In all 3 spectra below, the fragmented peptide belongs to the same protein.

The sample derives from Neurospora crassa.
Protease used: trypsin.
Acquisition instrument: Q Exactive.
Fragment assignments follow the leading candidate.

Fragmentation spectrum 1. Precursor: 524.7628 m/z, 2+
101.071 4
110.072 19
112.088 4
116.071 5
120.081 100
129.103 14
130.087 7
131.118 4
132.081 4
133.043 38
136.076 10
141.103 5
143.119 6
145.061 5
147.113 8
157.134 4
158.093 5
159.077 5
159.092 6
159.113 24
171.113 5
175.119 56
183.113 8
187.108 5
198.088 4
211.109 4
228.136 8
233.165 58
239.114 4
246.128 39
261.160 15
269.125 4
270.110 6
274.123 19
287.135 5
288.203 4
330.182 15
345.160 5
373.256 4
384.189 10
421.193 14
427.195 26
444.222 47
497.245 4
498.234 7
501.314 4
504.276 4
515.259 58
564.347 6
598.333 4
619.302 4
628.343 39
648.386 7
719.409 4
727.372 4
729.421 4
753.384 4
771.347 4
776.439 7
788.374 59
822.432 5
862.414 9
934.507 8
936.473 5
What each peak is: 175.119 is y1; 444.222 is y4; 515.259 is y5; 628.343 is y6; 788.374 is y7; 261.160 is b2; 421.193 is b3; 158.093 is y1-NH3; 427.195 is y4-NH3; 497.245 is y5-H2O; 498.234 is y5-NH3; 771.347 is y7-NH3; 233.165 is a2; 246.128 is LC(+57.02)-CO internal; 270.110 is PGD internal; 274.123 is LC(+57.02) internal; 345.160 is C(+57.02)IA internal; 112.088 is imm. R-NH3; 120.081 is imm. F; 133.043 is imm. C(cam)
Match: FLC(+57.02)IAPGDR, 99%

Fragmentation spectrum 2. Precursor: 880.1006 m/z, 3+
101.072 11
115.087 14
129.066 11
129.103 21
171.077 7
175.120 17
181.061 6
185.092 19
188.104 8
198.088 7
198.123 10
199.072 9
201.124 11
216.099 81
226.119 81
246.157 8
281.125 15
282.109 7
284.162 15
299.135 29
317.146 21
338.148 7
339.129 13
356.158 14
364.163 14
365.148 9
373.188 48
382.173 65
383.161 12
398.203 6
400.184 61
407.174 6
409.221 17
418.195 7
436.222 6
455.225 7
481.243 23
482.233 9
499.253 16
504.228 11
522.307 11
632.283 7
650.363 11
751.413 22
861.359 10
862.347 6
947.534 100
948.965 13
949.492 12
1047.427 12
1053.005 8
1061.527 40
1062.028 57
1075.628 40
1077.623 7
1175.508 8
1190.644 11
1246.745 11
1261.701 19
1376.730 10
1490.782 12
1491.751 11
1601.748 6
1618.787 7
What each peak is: 175.120 is y1; 246.157 is y2; 409.221 is y3; 522.307 is y4; 650.363 is y5; 751.413 is y6; 947.534 is y8; 1075.628 is y9; 1190.644 is y10; 1261.701 is y11; 1376.730 is y12; 1490.782 is y13; 948.965 is y16^2; 1061.527 is y18^2; 216.099 is b2; 317.146 is b3; 418.195 is b4; 1053.005 is y18-NH3^2; 198.088 is b2-H2O; 199.072 is b2-NH3; 299.135 is b3-H2O; 400.184 is b4-H2O; 499.253 is b5-H2O; 188.104 is a2; 198.123 is PQ-CO internal; 201.124 is TV internal; 226.119 is PQ internal; 373.188 is PQF internal; 407.174 is QFM internal; 504.228 is PQFM internal; 101.072 is imm. Q; 1062.028 is y18^2 iso1
Match: TNTTVPQFMQNDADKPVTQIYAR, 99%

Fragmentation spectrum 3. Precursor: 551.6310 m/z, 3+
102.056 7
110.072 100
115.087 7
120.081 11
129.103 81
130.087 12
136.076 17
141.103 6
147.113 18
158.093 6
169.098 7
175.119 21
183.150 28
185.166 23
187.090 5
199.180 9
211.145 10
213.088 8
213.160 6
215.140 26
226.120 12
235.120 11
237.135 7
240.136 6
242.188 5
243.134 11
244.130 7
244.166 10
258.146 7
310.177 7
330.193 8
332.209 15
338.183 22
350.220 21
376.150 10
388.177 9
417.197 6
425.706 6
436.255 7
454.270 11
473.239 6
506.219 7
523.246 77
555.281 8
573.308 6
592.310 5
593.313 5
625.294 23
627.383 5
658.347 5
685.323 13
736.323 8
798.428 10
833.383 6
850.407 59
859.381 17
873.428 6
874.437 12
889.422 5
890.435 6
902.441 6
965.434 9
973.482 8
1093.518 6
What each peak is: 175.119 is y1; 338.183 is y2; 625.294 is y5; 850.407 is y7; 425.706 is y7^2; 965.434 is y8; 1093.518 is y9; 213.160 is b2; 350.220 is b3; 158.093 is y1-NH3; 736.323 is y6-NH3; 833.383 is y7-NH3; 417.197 is y7-NH3^2; 332.209 is b3-H2O; 185.166 is a2; 454.270 is PLKD internal; 102.056 is imm. E; 110.072 is imm. H; 136.076 is imm. Y
Match: LVHPLKDPQTGEYR, 99%

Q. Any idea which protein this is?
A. Large ribosomal subunit protein uL24m (mrpl40, Q7RXU7).

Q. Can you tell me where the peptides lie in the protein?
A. FLCIAPGDR (113-121), TNTTVPQFMQNDADKPVTQIYAR (155-177), LVHPLKDPQTGEYR (185-198).

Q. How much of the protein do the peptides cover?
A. 46 of 396 residues (12%).